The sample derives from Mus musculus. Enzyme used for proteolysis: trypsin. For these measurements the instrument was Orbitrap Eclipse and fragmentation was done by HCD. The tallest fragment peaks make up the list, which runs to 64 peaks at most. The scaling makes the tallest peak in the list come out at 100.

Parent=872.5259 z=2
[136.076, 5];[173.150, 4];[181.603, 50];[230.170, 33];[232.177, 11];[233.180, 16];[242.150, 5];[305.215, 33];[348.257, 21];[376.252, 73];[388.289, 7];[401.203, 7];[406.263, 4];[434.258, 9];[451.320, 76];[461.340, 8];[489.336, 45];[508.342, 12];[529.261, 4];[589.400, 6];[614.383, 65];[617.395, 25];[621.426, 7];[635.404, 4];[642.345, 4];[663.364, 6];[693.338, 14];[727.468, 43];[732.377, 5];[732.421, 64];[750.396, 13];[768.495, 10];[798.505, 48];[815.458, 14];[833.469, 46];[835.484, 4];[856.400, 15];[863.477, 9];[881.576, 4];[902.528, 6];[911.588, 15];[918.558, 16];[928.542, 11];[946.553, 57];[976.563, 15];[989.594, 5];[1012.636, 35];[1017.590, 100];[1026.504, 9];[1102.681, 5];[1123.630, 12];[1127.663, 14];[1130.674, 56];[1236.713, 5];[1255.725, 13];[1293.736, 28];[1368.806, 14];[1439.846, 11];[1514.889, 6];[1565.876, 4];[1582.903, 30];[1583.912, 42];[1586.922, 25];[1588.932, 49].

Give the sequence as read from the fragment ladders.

The precursor has m/z 872.5259 and charge 2+, which gives a neutral mass of 1743.037 Da.

y ions, from the C-terminus, starting at water plus a proton (19.018):
y1 451.320: +432.302 = K(+304.21)
y2 614.383: +163.063 = Y
y3 727.468: +113.085 = L/I
y4 798.505: +71.037 = A
y5 911.588: +113.083 = L/I
y6 1012.636: +101.048 = T
y7 1127.663: +115.027 = D
y8 1255.725: +128.062 = Q
y9 1368.806: +113.081 = L/I
Last y -> MH+ (whole peptide): 375.24 = A with the terminal +304.21

Reading from the N-terminal end, the b series starts at a proton (1.007):
b1 376.252: +375.245 = A with the terminal +304.21
b2 489.336: +113.084 = L/I
b3 617.395: +128.059 = Q
b4 732.421: +115.026 = D
b5 833.469: +101.048 = T
b6 946.553: +113.084 = L/I
b7 1017.590: +71.037 = A
b8 1130.674: +113.084 = L/I
b9 1293.736: +163.062 = Y
Subtracting water and the last b ion from MH+: 432.30 = K(+304.21)

This spectrum was matched to [+304.2071]-ALQDTLALYK[+304.2071], which has a computed mass of 1743.043 Da. The mass differences alone cannot distinguish L from I.

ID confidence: confident
Assigned peaks: 136.08 imm(Y), 242.15 internal-LQ, 305.22 cleaved tag, 348.26 a1, 376.25 b1, 401.20 internal-DTLA, 451.32 y1, 461.34 a2, 489.34 b2, 589.40 a3, 614.38 y2, 617.40 b3, 727.47 y3, 732.42 b4, 798.51 y4, 815.46 b5-H2O, 833.47 b5, 911.59 y5, 918.56 a6, 928.54 b6-H2O, 946.55 b6, 989.59 a7, 1012.64 y6, 1017.59 b7, 1102.68 a8, 1127.66 y7, 1130.67 b8, 1255.73 y8, 1293.74 b9, 1368.81 y9